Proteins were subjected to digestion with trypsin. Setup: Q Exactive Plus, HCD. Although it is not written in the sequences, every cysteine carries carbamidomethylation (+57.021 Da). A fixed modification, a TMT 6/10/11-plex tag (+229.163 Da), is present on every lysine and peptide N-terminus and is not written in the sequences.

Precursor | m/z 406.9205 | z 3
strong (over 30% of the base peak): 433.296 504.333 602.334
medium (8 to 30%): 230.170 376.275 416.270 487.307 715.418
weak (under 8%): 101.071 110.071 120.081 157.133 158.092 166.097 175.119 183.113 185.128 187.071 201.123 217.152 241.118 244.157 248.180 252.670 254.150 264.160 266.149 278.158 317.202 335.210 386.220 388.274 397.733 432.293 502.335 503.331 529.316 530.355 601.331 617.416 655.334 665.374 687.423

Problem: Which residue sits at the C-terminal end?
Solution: That is lysine (K).

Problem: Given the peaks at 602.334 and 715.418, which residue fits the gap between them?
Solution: The residue matching the gap of 113.084 is leucine or isoleucine (L/I), residue mass 113.084.

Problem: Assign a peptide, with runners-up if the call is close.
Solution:
  SVADLAGK, probability 99%

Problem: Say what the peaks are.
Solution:
b4+	602.334
y2+	433.296
y3+	504.333
b5+	715.418
y1+	376.275
intact tag	230.170
b2+	416.270
b3+	487.307
b1+	317.202
y3++	252.670
internal AD	187.071
y3-NH3++	244.157
internal LA-CO	157.133
a2+	388.274
a5+	687.423
internal LA	185.128
y2++	217.152
y4+	617.416

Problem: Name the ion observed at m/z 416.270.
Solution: m/z 416.270 is labelled b2+, which refers to the first 2 residues (SV), charge 1+.

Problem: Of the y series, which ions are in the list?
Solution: y1, y2, y3 and y4.

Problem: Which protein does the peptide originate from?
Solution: Amino acid ABC transporter substrate-binding protein (DQK91_12575, A0A6P1ZHA6), residues 135 to 142.

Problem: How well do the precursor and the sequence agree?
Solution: The theoretical m/z is 406.9201, which gives an error of +0.9 ppm.